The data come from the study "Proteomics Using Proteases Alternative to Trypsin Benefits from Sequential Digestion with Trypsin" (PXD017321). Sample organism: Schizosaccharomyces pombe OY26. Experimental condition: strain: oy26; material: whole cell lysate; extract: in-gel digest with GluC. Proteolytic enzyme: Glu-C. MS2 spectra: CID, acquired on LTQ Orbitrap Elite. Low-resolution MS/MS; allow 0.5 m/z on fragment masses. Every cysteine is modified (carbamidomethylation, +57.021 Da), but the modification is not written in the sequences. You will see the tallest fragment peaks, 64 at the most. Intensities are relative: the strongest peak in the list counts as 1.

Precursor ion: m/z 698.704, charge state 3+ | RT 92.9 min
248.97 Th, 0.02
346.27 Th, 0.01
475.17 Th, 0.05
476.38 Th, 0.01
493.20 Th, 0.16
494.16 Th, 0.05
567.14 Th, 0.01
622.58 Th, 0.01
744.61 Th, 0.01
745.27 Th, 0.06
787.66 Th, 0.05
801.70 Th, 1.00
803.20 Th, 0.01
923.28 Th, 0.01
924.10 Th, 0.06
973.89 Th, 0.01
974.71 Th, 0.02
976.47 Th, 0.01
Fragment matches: 493.20 y4; 976.47 b10; 745.27 b15++; 801.70 b16++ +I; 475.17 y4-H2O
Peptide call: SRPGLASGHIPTSINIPFTE 0.90
Mods: none
Calculated mass: 2093.0906 Da
Explained intensity: 81%
Bonds covered: 3 of 19
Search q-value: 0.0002
Protein: Probable 3-mercaptopyruvate sulfurtransferase (tum1, Q9USJ1)
Protein's organism: Schizosaccharomyces pombe
Order taken from the database: S1-I10, P11-N15, P17-E20